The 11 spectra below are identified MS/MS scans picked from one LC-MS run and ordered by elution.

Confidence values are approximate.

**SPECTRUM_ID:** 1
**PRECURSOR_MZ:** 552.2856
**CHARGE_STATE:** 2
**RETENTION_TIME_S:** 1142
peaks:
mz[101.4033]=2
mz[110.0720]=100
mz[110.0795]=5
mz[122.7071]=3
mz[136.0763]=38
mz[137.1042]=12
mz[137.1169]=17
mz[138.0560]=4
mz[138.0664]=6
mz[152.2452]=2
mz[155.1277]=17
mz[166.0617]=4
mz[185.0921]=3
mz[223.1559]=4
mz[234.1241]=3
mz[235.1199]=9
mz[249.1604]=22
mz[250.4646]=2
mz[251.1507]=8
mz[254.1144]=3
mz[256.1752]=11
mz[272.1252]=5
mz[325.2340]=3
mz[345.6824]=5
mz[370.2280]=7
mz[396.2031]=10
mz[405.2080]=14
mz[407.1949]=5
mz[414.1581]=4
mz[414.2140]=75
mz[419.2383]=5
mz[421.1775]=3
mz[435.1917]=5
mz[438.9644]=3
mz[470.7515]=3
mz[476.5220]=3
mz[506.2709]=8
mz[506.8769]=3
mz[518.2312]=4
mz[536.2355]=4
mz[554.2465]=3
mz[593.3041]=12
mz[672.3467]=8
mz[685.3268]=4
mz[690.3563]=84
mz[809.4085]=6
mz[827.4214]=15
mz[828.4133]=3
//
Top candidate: YLHPSSYTK(+8.01) (prob. 0.99)
PTMs: a heavy SILAC label on K9 | Organism: Homo sapiens
Explained peaks: 110.0720 imm H, 136.0763 imm Y, 137.1169 y1-H2O, 155.1277 y1, 185.0921 int. PS, 223.1559 int. LH-CO, 235.1199 int. HP, 249.1604 a2, 251.1507 int. LH, 254.1144 int. PSS-H2O, 256.1752 y2, 272.1252 int. PSS, 345.6824 y6^2+, 396.2031 b3-H2O, 405.2080 y7-H2O^2+, 414.2140 b3, 419.2383 y3, 435.1917 int. PSSY, 470.7515 y8^2+, 506.2709 y4, 536.2355 int. PSSYT, 593.3041 y5, 672.3467 y6-H2O, 685.3268 b6, 690.3563 y6, 809.4085 y7-H2O, 827.4214 y7

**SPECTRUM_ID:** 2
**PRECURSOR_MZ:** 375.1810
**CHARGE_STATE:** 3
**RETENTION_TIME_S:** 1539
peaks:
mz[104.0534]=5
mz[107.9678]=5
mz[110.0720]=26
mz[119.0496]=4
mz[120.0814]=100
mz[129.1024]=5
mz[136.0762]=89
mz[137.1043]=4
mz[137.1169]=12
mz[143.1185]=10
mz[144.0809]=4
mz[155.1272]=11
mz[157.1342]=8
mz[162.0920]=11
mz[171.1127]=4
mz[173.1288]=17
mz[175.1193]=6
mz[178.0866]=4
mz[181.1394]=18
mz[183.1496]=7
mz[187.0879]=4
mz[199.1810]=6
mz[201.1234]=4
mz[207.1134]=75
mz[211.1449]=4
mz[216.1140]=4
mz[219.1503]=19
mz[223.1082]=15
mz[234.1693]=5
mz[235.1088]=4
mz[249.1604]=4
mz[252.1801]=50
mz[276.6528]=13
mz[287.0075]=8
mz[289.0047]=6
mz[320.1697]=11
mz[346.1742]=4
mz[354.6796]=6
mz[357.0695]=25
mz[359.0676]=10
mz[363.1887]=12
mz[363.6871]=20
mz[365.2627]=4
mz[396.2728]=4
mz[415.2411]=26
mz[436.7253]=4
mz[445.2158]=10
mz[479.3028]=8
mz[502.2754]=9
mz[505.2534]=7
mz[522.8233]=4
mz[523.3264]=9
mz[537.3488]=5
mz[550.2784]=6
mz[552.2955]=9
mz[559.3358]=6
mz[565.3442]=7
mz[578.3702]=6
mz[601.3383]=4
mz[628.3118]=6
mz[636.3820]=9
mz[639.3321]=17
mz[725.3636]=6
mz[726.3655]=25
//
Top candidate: SFYSSHYAR(+6.02) (prob. 0.99)
PTMs: a heavy SILAC label on R9 | Organism: Homo sapiens
Explained peaks: 110.0720 imm H, 120.0814 imm F, 136.0762 imm Y, 181.1394 y1, 207.1134 a2, 235.1088 b2, 252.1801 y2, 276.6528 y4^2+, 320.1697 y5^2+, 354.6796 y6-H2O^2+, 363.6871 y6^2+, 415.2411 y3, 445.2158 y7^2+, 552.2955 y4, 639.3321 y5, 726.3655 y6

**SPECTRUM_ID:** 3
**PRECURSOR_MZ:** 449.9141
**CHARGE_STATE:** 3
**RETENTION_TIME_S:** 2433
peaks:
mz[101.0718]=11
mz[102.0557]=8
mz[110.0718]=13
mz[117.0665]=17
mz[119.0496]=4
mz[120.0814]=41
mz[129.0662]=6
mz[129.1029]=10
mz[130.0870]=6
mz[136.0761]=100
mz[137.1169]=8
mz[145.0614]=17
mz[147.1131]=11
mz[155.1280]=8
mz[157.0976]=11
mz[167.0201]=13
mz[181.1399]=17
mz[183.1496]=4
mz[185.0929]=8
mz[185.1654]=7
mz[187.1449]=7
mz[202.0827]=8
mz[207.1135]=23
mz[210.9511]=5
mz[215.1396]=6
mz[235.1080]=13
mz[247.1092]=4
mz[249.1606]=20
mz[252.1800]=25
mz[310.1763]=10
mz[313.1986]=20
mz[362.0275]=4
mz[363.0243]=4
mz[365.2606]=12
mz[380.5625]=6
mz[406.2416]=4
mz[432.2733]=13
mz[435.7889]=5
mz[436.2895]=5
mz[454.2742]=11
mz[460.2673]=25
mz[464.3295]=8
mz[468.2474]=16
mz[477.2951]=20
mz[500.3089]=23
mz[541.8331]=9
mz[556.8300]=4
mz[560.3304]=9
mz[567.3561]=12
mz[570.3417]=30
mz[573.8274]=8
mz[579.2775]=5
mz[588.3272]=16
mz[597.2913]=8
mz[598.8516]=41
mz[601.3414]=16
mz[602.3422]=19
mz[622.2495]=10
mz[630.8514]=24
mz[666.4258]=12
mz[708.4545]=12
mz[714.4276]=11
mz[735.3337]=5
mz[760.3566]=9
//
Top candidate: SGGM(+15.99)ER(+6.02)PFVLAR(+6.02) (prob. 0.99)
PTMs: oxidation on M4, a heavy SILAC label on R6 and a heavy SILAC label on R12 | Organism: Homo sapiens
Explained peaks: 102.0557 imm E, 117.0665 a2, 120.0814 imm F, 145.0614 b2, 181.1399 y1, 202.0827 b3, 252.1800 y2, 365.2606 y3, 435.7889 y7^2+, 464.3295 y4, 500.3089 y8^2+, 541.8331 y9-CH4SO^2+, 570.3417 y10-CH4SO^2+, 573.8274 y9^2+, 598.8516 y11-CH4SO^2+, 602.3422 y10^2+, 630.8514 y11^2+, 708.4545 y6

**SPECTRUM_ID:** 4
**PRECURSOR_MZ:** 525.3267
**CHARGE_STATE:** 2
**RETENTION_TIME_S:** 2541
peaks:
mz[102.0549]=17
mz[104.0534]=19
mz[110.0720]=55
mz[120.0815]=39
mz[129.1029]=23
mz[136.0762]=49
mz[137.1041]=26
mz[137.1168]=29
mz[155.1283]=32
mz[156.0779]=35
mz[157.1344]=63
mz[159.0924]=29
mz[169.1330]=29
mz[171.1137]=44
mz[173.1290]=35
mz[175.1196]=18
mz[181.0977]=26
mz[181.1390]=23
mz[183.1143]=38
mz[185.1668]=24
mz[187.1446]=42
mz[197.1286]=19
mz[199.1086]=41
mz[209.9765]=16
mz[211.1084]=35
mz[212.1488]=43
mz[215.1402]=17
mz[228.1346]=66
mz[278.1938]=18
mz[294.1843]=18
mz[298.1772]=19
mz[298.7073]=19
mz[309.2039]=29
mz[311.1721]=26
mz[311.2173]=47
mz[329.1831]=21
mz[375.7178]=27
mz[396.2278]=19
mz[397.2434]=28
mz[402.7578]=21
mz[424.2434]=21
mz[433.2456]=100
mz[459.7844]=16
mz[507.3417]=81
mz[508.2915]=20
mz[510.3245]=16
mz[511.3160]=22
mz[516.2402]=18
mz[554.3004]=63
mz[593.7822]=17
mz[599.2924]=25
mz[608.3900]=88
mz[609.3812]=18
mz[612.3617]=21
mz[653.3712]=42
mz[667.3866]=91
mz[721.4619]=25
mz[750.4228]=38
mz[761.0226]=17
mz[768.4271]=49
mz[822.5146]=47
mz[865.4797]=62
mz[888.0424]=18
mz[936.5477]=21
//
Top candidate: LNTITPVVGK(+8.01) (prob. 0.99)
PTMs: a heavy SILAC label on K10 | Organism: Homo sapiens
Explained peaks: 137.1168 y1-H2O, 155.1283 y1, 211.1084 b2-NH3, 212.1488 y2, 228.1346 b2, 298.1772 int. TPV, 311.1721 b3-H2O, 311.2173 y3, 329.1831 b3, 397.2434 int. TPVV, 402.7578 y8-H2O^2+, 459.7844 y9-H2O^2+, 507.3417 y5, 608.3900 y6, 721.4619 y7, 822.5146 y8, 936.5477 y9

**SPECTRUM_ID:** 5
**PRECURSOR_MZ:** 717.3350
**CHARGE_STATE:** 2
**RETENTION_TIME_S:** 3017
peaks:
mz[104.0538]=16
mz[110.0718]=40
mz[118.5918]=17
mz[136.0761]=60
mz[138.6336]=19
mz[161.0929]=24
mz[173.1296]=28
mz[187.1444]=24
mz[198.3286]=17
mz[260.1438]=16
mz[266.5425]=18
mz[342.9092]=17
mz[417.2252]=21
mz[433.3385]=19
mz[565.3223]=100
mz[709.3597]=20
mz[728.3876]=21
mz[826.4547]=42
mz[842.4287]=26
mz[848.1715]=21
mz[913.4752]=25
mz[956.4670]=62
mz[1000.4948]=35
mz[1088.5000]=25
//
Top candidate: TSGTMNNYPTWR(+6.02) (prob. 0.90)
PTMs: a heavy SILAC label on R12 | Organism: Homo sapiens
Explained peaks: 104.0538 imm M, 136.0761 imm Y, 161.0929 a2, 565.3223 y4, 728.3876 y5, 842.4287 y6, 956.4670 y7

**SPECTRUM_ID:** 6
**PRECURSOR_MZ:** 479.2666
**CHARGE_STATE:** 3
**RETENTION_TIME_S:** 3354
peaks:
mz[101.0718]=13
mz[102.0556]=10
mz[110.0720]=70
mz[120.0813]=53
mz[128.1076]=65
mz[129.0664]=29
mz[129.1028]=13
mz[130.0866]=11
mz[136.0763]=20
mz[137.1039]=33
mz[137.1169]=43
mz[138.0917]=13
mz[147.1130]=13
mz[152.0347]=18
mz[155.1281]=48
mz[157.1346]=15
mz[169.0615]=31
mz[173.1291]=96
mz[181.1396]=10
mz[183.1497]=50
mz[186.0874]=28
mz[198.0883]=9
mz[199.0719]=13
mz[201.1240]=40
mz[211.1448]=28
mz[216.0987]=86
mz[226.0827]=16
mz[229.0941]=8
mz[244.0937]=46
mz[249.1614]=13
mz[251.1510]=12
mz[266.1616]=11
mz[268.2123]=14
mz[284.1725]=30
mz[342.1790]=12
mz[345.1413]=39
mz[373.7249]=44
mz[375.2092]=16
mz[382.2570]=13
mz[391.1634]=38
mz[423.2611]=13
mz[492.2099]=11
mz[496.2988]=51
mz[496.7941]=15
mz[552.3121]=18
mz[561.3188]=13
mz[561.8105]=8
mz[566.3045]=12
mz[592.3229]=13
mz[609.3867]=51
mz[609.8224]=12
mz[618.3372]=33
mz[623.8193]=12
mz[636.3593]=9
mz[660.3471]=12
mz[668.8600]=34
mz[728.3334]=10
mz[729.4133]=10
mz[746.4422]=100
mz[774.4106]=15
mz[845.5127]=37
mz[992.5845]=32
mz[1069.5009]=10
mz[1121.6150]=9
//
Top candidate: VTNEFVHINNLK(+8.01) (prob. 0.99)
PTMs: a heavy SILAC label on K12 | Organism: Homo sapiens
Explained peaks: 102.0556 imm E, 110.0720 imm H, 120.0813 imm F, 137.1169 y1-H2O, 155.1281 y1, 173.1291 a2, 198.0883 int. TN-H2O, 201.1240 b2, 216.0987 int. TN, 226.0827 int. NE-H2O, 229.0941 int. NN, 244.0937 int. NE, 251.1510 int. HI, 268.2123 y2, 342.1790 int. INN, 345.1413 int. TNE, 373.7249 y6^2+, 382.2570 y3, 391.1634 int. NEF, 423.2611 y7^2+, 492.2099 int. TNEF, 496.2988 y4, 496.7941 y8^2+, 552.3121 y9-H2O^2+, 561.3188 y9^2+, 609.3867 y5, 609.8224 y10-NH3^2+, 618.3372 y10^2+, 660.3471 y11-NH3^2+, 668.8600 y11^2+, 729.4133 y6-NH3, 746.4422 y6, 845.5127 y7, 992.5845 y8, 1121.6150 y9

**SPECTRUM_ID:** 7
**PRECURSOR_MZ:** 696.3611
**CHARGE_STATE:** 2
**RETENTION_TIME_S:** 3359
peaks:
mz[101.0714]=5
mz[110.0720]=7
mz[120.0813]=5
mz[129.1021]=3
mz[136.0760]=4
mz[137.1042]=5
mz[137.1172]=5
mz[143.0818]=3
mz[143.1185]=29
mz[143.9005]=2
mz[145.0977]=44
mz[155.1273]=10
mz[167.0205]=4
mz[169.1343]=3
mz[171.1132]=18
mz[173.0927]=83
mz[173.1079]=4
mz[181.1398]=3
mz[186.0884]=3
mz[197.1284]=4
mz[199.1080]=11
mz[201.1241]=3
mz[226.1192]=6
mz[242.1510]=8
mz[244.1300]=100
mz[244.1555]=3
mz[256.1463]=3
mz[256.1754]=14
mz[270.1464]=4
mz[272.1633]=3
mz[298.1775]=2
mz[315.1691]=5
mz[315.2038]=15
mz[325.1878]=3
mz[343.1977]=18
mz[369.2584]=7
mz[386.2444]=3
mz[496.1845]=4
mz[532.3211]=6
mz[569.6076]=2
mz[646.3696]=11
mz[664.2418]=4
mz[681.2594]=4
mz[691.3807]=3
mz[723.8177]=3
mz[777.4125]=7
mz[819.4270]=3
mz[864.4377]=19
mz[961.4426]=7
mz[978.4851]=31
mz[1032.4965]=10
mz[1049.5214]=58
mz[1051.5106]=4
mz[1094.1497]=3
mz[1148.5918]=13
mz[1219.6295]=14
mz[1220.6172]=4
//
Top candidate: TAAVANSMNYLTK(+8.01) (prob. 0.99)
PTMs: a heavy SILAC label on K13 | Organism: Homo sapiens
Explained peaks: 136.0760 imm Y, 137.1172 y1-H2O, 143.0818 int. AA, 143.1185 int. AV-CO, 145.0977 a2, 155.1273 y1, 171.1132 int. AV, 173.0927 b2, 186.0884 int. AN, 226.1192 b3-H2O, 242.1510 int. AAV, 244.1300 b3, 256.1754 y2, 315.2038 a4, 325.1878 b4-H2O, 343.1977 b4, 369.2584 y3, 496.1845 int. SMNY, 532.3211 y4, 646.3696 y5, 777.4125 y6, 864.4377 y7, 978.4851 y8, 1032.4965 y9-NH3, 1049.5214 y9, 1148.5918 y10, 1219.6295 y11

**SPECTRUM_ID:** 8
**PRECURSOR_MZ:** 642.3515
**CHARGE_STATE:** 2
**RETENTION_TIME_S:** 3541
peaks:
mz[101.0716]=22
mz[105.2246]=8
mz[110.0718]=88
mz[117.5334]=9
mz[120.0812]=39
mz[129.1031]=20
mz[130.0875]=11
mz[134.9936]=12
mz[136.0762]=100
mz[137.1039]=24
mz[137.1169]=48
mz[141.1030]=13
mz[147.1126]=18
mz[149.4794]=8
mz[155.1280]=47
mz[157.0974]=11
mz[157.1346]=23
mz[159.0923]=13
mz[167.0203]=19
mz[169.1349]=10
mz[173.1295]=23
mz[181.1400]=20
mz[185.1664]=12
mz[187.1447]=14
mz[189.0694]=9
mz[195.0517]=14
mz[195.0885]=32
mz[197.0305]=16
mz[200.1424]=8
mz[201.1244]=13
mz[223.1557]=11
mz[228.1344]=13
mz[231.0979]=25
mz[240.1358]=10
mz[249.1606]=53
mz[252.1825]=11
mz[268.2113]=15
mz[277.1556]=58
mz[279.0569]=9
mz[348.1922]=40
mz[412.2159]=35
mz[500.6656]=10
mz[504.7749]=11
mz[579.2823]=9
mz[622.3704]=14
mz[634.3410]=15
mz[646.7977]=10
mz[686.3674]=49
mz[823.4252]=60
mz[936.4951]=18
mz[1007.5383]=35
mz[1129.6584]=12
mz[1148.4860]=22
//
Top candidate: YLAIHGMETLK(+8.01) (prob. 0.99)
PTMs: a heavy SILAC label on K11 | Organism: Homo sapiens
Explained peaks: 110.0718 imm H, 136.0762 imm Y, 137.1169 y1-H2O, 155.1280 y1, 189.0694 int. GM, 195.0885 int. HG, 231.0979 int. ET, 249.1606 a2, 268.2113 y2, 277.1556 b2, 348.1922 b3, 412.2159 y7^2+, 686.3674 y6, 823.4252 y7, 1007.5383 y9

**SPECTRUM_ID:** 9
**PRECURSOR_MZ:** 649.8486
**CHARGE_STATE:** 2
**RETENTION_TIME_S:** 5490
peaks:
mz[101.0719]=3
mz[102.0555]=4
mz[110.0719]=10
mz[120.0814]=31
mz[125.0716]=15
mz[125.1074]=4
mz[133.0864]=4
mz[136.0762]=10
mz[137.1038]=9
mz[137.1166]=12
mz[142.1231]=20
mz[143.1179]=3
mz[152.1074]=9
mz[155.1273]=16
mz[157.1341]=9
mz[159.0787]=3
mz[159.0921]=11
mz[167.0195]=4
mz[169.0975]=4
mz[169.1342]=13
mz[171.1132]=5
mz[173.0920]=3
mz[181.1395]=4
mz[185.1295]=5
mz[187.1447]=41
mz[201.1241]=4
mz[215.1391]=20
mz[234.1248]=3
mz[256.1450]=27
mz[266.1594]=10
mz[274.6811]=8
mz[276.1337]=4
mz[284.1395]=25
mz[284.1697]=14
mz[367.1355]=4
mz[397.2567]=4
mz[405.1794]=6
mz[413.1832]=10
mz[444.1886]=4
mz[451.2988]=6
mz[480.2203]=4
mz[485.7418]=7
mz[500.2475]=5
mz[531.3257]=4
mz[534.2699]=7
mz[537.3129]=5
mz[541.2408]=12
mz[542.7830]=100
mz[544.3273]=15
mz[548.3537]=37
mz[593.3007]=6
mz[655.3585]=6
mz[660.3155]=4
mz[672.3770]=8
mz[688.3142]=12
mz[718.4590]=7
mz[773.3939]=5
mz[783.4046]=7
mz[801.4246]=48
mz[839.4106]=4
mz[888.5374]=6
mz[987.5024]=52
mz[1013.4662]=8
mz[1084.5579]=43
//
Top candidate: LTPWEQFLEK(+8.01) (prob. 0.99)
PTMs: a heavy SILAC label on K10 | Organism: Homo sapiens
Explained peaks: 101.0719 imm Q, 102.0555 imm E, 120.0814 imm F, 137.1166 y1-H2O, 155.1273 y1, 159.0921 imm W, 187.1447 a2, 215.1391 b2, 256.1450 int. PW-CO, 266.1594 y2-H2O, 276.1337 int. QF, 284.1395 int. PW, 284.1697 y2, 397.2567 y3, 405.1794 int. EQF, 413.1832 int. PWE, 444.1886 int. WEQ, 485.7418 y7-NH3^2+, 534.2699 y8-NH3^2+, 541.2408 int. PWEQ, 542.7830 y8^2+, 544.3273 y4, 593.3007 y9^2+, 655.3585 y5-NH3, 672.3770 y5, 688.3142 int. PWEQF, 801.4246 y6, 987.5024 y7, 1084.5579 y8

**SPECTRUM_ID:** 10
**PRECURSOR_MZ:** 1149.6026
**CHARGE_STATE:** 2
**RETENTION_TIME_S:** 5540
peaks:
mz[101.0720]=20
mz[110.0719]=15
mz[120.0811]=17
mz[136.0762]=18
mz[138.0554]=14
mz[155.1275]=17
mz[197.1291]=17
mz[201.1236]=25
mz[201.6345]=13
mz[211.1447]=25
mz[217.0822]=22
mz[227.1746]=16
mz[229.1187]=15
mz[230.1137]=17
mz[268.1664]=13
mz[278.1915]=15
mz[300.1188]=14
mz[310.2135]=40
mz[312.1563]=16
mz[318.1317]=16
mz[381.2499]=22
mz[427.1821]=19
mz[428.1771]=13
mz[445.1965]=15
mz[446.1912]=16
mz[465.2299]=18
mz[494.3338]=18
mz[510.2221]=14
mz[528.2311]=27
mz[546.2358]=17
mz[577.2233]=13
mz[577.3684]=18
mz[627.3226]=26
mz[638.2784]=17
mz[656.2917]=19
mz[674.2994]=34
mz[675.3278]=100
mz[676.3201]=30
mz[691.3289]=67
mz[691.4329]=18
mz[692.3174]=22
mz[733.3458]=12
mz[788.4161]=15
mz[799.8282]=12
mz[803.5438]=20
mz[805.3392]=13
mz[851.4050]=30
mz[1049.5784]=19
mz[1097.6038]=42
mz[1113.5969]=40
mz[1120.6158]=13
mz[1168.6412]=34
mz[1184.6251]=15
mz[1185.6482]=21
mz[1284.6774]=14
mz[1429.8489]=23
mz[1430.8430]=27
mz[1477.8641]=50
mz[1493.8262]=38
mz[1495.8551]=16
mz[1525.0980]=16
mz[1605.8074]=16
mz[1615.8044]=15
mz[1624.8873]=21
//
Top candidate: EVTDTQM(+15.99)PLVAPVILPEMYK(+8.01) (prob. 0.99)
PTMs: oxidation on M7 and a heavy SILAC label on K20 | Organism: Homo sapiens
Explained peaks: 101.0720 imm Q, 136.0762 imm Y, 155.1275 y1, 201.1236 a2, 229.1187 b2, 268.1664 int. VAP, 300.1188 int. TDT-H2O, 310.2135 int. PLV, 312.1563 b3-H2O, 318.1317 int. TDT, 381.2499 int. PLVA, 427.1821 b4-H2O, 445.1965 b4, 446.1912 int. TDTQ, 528.2311 b5-H2O, 546.2358 b5, 577.3684 int. PLVAPV, 656.2917 b6-H2O, 674.2994 b6, 675.3278 y5, 788.4161 y6, 1097.6038 y9, 1168.6412 y10, 1477.8641 y13, 1624.8873 y14

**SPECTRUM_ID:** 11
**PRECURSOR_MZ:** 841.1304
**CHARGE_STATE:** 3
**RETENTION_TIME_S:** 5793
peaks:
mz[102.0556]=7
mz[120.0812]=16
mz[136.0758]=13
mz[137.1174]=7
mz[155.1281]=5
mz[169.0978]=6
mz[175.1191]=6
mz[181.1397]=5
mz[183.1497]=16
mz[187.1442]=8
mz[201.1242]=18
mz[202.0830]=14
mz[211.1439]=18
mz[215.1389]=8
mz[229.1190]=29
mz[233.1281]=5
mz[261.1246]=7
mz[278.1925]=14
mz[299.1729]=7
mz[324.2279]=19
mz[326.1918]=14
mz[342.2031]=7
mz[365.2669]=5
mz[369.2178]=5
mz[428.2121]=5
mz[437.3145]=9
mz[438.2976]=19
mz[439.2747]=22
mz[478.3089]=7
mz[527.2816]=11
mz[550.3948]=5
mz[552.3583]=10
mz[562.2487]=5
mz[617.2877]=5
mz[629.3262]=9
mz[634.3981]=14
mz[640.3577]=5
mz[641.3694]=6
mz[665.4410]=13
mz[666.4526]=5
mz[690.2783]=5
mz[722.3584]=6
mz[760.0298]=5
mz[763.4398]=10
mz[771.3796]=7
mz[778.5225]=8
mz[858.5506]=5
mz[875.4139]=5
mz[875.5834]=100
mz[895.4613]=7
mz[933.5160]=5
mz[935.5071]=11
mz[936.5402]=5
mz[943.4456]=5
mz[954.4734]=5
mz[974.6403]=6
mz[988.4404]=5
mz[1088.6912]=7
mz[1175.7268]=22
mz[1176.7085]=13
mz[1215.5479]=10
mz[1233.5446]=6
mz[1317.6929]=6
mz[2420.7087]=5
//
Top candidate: VELNALM(+15.99)TDETISNVPILILGNK(+8.01) (prob. 0.99)
PTMs: oxidation on M7 and a heavy SILAC label on K23 | Organism: Homo sapiens
Explained peaks: 102.0556 imm E, 137.1174 y1-H2O, 155.1281 y1, 183.1497 int. PI-CO, 187.1442 int. TI-CO, 201.1242 a2, 202.0830 int. SN, 211.1439 int. PI, 215.1389 int. TI, 229.1190 b2, 261.1246 int. LM(+15.99), 299.1729 int. LNA, 324.2279 int. PIL, 326.1918 y3, 342.2031 b3, 428.2121 int. ELNA, 437.3145 int. PILI, 438.2976 y8^2+, 439.2747 y4, 527.2816 b5, 550.3948 int. PILIL, 552.3583 y5, 640.3577 b6, 665.4410 y6, 778.5225 y7, 858.5506 y8-NH3, 875.5834 y8, 974.6403 y9, 1088.6912 y10, 1175.7268 y11, 1215.5479 b11-H2O, 1233.5446 b11

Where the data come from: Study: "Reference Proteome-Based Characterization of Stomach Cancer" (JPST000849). Sample organism: Homo sapiens. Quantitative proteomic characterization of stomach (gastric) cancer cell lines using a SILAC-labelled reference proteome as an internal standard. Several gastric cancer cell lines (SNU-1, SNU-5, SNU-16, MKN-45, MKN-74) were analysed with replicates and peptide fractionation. Sample conditions: strain: SNU-16; material: cells; health: stomach cancer; fraction: fraction 6. The protease used was trypsin. Fragmentation by HCD; spectra measured on Q Exactive.